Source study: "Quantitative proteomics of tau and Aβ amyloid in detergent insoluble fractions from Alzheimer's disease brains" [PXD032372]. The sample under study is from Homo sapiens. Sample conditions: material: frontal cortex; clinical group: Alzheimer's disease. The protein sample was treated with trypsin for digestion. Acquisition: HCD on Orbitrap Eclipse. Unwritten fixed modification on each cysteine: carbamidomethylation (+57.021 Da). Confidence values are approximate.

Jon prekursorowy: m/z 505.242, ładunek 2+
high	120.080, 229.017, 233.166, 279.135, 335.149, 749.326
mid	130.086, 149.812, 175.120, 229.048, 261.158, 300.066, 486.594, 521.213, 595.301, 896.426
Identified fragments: 175.120 -> y1; 335.149 -> y2; 521.213 -> y4; 749.326 -> y6; 261.158 -> b2; 233.166 -> a2; 120.080 -> immonium F
Top hit: FLDIADCR (confident, 98%)
Chemical formula: C43H68N12O14S
Calculated monoisotopic mass: 1008.4699 Da
Matched intensity: 58%
Backbone bonds with an ion: 4 of 7
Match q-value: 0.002
Protein match: Adenomatous polyposis coli protein 2 (APC2, O95996)
Measured neutral mass: 1008.469 Da
Residues whose order the peaks leave open: F1-L2, D3-I4, A5-D6